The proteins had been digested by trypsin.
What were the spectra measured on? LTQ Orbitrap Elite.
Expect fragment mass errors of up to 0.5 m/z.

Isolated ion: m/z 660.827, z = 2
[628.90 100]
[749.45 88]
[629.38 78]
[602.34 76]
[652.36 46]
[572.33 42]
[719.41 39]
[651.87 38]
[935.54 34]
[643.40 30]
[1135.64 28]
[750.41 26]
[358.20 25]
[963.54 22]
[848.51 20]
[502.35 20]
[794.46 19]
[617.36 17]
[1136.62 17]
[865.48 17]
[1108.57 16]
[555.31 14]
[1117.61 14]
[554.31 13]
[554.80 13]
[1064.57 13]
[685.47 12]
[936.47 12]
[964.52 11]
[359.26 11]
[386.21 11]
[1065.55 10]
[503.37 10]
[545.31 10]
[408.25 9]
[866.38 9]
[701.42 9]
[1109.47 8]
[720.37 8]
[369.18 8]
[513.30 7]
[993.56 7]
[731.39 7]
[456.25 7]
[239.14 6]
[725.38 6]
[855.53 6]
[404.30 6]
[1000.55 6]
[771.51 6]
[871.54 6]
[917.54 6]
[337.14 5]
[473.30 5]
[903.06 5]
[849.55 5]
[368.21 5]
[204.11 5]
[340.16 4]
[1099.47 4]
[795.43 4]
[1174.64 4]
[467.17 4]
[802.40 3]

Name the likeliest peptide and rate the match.
VLDQAM[Oxidation]QDSIGK
Match probability: 0.99

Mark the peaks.
| m/z | ion |
|---|---|
| 204.11 | y2 |
| 404.30 | y4 |
| 794.46 | y7 |
| 865.48 | y8 |
| 993.56 | y9 |
| 1108.57 | y10 |
| 554.80 | y10(2+) |
| 456.25 | b4 |
| 802.40 | b7 |
| 917.54 | b8 |
| 1117.61 | b10 |
| 1174.64 | b11 |
| 386.21 | y4-H2O |
| 502.35 | y5-NH3 |
| 848.51 | y8-NH3 |
| 1099.47 | b10-H2O |
| 651.87 | prec-H2O(2+) |
| 795.43 | y7 isotope |
| 849.55 | y8-NH3 isotope |
| 866.38 | y8 isotope |
| 1109.47 | y10 isotope |

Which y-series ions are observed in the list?
y2, y4, y7, y8, y9 and y10.